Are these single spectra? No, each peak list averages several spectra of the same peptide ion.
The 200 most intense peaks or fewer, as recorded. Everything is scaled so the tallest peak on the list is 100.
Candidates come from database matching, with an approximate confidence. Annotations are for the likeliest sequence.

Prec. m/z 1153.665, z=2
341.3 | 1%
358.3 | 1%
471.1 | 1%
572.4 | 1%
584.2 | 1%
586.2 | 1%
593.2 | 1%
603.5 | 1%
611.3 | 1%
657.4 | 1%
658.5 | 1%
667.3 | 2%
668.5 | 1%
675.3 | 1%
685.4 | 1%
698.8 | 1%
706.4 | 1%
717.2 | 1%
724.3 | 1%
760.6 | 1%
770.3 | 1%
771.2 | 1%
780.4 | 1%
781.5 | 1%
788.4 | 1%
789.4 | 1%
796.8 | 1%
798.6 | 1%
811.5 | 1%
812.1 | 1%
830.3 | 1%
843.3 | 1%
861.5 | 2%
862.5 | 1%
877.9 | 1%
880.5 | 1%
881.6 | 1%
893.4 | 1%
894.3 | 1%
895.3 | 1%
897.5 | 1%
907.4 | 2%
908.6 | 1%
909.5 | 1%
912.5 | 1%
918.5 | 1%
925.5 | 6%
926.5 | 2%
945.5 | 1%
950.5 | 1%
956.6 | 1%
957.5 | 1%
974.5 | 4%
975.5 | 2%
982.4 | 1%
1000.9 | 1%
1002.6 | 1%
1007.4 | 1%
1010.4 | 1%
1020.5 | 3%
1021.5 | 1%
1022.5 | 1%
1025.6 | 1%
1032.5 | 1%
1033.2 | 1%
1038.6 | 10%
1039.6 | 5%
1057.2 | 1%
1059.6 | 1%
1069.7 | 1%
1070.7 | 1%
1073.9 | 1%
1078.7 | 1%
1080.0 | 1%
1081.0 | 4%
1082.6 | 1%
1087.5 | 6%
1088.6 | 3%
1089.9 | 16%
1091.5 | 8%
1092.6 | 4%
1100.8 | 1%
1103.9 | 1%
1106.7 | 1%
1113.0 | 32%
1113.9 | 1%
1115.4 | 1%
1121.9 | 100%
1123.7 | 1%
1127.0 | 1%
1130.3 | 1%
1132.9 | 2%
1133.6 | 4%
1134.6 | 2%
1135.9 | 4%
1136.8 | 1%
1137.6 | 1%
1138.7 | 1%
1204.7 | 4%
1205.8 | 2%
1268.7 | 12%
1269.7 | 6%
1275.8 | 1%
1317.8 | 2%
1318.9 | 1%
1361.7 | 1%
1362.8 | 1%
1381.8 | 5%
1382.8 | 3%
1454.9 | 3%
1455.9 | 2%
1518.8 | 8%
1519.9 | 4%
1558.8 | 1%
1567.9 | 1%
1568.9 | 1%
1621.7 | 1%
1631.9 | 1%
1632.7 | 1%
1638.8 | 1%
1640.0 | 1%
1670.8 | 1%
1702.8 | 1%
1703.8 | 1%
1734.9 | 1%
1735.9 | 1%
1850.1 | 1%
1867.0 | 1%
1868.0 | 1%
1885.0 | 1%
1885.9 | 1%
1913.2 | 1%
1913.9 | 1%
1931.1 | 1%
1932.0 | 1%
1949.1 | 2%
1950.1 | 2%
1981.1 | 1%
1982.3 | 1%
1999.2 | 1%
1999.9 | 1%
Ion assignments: 1268.7 [y11+] | 1381.8 [y12+] | 1518.8 [y13+] | 1038.6 [b9+] | 907.4 [b8-H2O+] | 1020.5 [b9-H2O+] | 1133.6 [b10-H2O+] | 908.6 [b8-H2O+ iso1] | 1021.5 [b9-H2O+ iso1] | 1039.6 [b9+ iso1] | 1134.6 [b10-H2O+ iso1] | 1269.7 [y11+ iso1] | 1382.8 [y12+ iso1] | 1519.9 [y13+ iso1]
Likeliest peptide: ELTLM[+15.9949]ALHIIPLM[+15.9949]LLTINPK
Estimated confidence: fairly confident
Elemental formula: C106H184N24O28S2; Calculated monoisotopic mass: 2305.3153 Da; Cleavages seen: 3 of 19; Protein match: NADH-ubiquinone oxidoreductase chain 4 (Mt-nd4, P05508); Residues the ladder does not order: E1-L7, I10-K20

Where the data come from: Organism: Rattus norvegicus. Ion dissociation was performed by CID. Fragment tolerance: 0.5 m/z.